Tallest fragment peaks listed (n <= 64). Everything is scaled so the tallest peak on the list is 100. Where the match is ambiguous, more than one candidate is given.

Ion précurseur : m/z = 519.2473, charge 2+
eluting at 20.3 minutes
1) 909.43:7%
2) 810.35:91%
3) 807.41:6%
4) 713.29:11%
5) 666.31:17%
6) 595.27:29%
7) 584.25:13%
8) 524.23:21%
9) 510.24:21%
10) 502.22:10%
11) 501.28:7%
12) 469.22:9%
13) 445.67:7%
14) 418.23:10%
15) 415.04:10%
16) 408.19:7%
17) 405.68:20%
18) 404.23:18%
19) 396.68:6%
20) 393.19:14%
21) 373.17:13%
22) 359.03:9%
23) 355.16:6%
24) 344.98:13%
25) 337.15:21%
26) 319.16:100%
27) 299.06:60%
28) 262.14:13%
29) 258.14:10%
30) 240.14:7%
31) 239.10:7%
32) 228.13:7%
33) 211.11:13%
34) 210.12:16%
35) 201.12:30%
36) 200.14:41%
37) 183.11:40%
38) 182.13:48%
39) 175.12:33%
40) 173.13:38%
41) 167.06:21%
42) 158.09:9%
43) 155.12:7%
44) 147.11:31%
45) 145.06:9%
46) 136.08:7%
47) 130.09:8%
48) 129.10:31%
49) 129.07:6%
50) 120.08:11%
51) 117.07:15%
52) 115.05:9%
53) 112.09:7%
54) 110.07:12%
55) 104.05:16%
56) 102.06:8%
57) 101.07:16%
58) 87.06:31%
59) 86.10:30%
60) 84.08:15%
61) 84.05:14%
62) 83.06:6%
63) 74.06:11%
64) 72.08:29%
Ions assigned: 175.12 = y(1) | 393.19 = y(3) | 524.23 = y(4) | 595.27 = y(5) | 666.31 = y(6) | 810.35 = y(8) | 909.43 = y(9) | 228.13 = b(2) | 158.09 = y(1)-NH3 | 396.68 = y(8)-H2O(2+) | 210.12 = b(2)-H2O | 211.11 = b(2)-NH3 | 355.16 = b(4)-NH3 | 101.07 = a(1) | 200.14 = a(2) | 510.24 = precursor-H2O(2+) | 72.08 = V immonium | 84.05 = Q-NH3 immonium | 104.05 = M immonium | 112.09 = R-NH3 immonium
Possible identities:
- QVGSAAMMSR (99%)
Elemental formula: C40H72N14O14S2
Theoretical neutral mass: 1036.4794 Da
Intensity explained: 34%
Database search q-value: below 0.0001
Organism: Myxococcus xanthus
Measured neutral mass: 1036.480 Da
Residues whose order the peaks leave open: G3-S4, M8-S9

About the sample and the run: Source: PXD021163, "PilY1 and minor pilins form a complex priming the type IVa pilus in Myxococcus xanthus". The sample material stems from Myxococcus xanthus DK 1622. The sample: strain: DK1622 derivative. Enzyme: trypsin. Instrument of acquisition: Q Exactive.